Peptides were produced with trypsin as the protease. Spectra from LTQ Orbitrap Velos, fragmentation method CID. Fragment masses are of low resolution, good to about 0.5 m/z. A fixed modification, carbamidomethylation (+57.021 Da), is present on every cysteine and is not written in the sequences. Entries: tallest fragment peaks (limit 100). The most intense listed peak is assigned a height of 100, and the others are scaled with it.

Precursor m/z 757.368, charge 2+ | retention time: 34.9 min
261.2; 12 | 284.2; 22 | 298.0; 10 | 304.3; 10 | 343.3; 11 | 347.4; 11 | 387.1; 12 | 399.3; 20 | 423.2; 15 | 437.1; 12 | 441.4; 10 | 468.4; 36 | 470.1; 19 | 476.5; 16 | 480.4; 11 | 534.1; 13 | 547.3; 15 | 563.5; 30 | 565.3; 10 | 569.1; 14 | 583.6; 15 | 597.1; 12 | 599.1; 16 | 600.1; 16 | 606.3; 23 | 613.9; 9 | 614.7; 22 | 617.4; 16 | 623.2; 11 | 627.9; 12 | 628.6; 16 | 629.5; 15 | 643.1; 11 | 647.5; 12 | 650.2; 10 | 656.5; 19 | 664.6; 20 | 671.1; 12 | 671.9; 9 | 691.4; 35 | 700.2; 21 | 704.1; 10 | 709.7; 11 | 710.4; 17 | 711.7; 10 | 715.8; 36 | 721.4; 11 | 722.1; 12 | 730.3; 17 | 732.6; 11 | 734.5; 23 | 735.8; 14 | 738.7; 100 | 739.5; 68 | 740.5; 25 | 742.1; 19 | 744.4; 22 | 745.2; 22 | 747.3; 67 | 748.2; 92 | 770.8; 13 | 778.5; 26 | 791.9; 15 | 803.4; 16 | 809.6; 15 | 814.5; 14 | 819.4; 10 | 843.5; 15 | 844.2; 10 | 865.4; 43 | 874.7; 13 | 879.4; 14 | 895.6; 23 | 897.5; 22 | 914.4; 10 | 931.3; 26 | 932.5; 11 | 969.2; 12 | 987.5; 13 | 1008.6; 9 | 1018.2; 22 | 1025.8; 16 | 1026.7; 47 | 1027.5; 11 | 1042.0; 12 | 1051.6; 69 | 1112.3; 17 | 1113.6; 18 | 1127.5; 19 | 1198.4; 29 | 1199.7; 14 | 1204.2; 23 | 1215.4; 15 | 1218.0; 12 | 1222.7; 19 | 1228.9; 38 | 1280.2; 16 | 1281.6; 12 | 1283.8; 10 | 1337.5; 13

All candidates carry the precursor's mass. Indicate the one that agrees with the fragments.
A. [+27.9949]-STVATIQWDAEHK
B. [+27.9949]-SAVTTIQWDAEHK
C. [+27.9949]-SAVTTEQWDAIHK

Final answer: C, [+27.9949]-SAVTTEQWDAIHK.

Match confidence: probable
Identified fragments: 284.2 = y(2); 468.4 = y(4); 897.5 = y(7); 1026.7 = y(8); 1127.5 = y(9); 1228.9 = y(10); 664.6 = y(11)²⁺; 387.1 = b(4); 617.4 = b(6); 931.3 = b(8); 914.4 = b(8)-NH3; 748.2 = parent-H2O²⁺; 932.5 = b(8) iso1; 1027.5 = y(8) iso1